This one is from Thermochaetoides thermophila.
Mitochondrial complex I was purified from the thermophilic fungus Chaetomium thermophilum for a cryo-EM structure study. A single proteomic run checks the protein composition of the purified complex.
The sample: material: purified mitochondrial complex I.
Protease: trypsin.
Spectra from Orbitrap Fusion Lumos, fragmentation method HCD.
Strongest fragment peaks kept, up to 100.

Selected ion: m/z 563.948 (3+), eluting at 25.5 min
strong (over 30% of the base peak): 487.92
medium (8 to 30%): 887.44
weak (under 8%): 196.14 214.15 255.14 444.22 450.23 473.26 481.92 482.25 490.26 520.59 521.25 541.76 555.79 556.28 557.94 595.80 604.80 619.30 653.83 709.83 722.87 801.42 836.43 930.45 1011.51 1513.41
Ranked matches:
#1 [+42.0106]-ADPRESSSYRVQPR (prob. 60%)
#2 anything else (prob. 40%)
Peak assignments: 604.80 -> y10^2+, 487.92 -> y12^3+, 709.83 -> b12^2+, 255.14 -> y2-17, 595.80 -> y10-18^2+, 722.87 -> y12-17^2+, 557.94 -> p-18^3+